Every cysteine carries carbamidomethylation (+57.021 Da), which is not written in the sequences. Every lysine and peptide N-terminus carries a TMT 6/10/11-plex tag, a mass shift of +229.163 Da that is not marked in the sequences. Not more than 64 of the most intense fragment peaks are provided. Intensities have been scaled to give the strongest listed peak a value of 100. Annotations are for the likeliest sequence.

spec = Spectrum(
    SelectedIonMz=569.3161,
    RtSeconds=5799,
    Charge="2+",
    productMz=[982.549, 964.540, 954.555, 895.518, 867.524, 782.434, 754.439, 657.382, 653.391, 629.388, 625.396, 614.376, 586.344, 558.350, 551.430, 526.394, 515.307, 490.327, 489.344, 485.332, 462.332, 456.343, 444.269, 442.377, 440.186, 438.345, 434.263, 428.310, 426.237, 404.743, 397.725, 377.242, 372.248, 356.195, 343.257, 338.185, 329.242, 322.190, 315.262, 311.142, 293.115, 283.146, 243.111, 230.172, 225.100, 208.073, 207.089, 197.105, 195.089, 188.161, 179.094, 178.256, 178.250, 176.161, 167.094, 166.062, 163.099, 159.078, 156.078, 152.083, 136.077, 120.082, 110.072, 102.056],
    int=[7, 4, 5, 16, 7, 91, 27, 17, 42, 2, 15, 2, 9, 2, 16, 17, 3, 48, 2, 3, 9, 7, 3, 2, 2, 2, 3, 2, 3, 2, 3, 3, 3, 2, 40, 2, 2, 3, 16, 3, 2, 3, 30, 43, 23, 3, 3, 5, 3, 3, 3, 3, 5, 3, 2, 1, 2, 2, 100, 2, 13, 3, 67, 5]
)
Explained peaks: 156.08 = y1, 243.11 = y2, 356.20 = y3, 343.26 = b1, 490.33 = b2, 653.39 = b3, 782.43 = b4, 895.52 = b5, 982.55 = b6, 225.10 = y2-H2O, 338.19 = y3-H2O, 964.54 = b6-H2O, 315.26 = a1, 462.33 = a2, 625.40 = a3, 754.44 = a4, 867.52 = a5, 954.56 = a6, 283.15 = internal FY-CO, 293.12 = internal YE, 311.14 = internal FY, 440.19 = internal FYE, 102.06 = imm. E, 110.07 = imm. H, 120.08 = imm. F, 136.08 = imm. Y, 230.17 = intact tag
Possible peptides:
1. LFYELSH (prob. 98%)
PTMs: only the fixed ones
Monoisotopic mass: 1136.6069 Da
Mass error: +9.4 ppm
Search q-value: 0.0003
Taxon: Desulfitobacterium hafniense
Measured neutral mass: 1136.618 Da
Specificity: one end was not made by the enzyme

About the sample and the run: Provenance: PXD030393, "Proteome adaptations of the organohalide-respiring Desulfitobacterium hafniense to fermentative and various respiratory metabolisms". The origin of the sample is Desulfitobacterium hafniense DCB-2. Sample details: strain: DCB-2; material: cells; extract: OFF-Gel peptide fraction; fraction: 05. Digestion enzyme: trypsin. Mass spectrometer Orbitrap Fusion Lumos, fragmentation HCD.